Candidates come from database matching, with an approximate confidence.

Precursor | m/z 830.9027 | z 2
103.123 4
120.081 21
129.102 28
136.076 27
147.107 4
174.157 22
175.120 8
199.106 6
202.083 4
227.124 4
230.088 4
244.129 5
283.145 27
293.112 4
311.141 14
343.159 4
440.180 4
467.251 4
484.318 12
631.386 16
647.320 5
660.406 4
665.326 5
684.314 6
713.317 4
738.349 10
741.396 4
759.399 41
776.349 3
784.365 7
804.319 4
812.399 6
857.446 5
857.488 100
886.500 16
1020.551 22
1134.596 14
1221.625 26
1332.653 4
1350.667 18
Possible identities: {"FYESNYPEFPVLR": "very high"}
Cleavages seen: 8 of 12
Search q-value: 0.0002
Neutral mass: 1659.791 Da
Order not shown by the fragments: F1-Y2, P7-E8, P10-L12
Fragment annotation:
175.12,y1
484.32,y4
631.39,y5
857.49,y7
1020.55,y8
1134.60,y9
1221.63,y10
1350.67,y11
311.14,b2
440.18,b3
804.32,b6
1332.65,y11-H2O
283.15,a2
202.08,internal-SN
293.11,internal-YE
120.08,imm. F
136.08,imm. Y

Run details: Digestion enzyme: trypsin.